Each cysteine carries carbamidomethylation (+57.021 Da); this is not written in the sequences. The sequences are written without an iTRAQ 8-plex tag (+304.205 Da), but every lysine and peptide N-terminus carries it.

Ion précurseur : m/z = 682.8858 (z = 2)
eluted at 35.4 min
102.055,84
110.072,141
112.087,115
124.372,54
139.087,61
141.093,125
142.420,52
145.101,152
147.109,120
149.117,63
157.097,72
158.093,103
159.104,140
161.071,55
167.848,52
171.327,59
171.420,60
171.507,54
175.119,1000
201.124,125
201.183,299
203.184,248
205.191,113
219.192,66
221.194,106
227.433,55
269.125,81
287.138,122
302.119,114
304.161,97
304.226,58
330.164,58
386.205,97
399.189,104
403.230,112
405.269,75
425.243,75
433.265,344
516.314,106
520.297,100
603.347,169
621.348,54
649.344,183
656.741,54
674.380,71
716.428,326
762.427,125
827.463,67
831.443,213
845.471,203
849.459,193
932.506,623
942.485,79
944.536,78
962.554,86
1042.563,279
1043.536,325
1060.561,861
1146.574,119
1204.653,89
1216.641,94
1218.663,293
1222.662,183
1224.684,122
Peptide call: QSELSIVER
Match probability: 99%
Modified residues: only the fixed ones
Formula: C51[13C]7H101N16[15N]O20
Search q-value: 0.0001
From protein: Coiled-coil domain-containing protein 22 (CCDC22, A0A452DRZ6)
Position in protein: 370-378
Matched peaks:
175.119 y1
932.506 y8
433.265 b1
716.428 y6
831.443 b5-H2O
845.471 y7
849.459 b5
649.344 b3
603.347 y5
762.427 b4
201.124 int(LS)
287.138 y2-NH3
112.087 Imm-R-NH3
403.230 y3
516.314 y4
158.093 y1-NH3
520.297 b2
304.161 y2
386.205 y3-NH3
962.554 b6
102.055 Imm-E
944.536 b6-H2O
674.380 prec-NH3²⁺
827.463 y7-H2O
330.164 int(SEL)
621.348 a3

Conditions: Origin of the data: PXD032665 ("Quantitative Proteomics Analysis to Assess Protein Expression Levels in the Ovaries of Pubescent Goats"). In terms of species, the sample is from Capra hircus. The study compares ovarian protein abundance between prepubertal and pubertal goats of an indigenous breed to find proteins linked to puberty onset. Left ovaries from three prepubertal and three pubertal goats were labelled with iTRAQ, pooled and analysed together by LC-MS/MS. The peptides result from digestion with trypsin. Acquisition instrument: Q Exactive HF.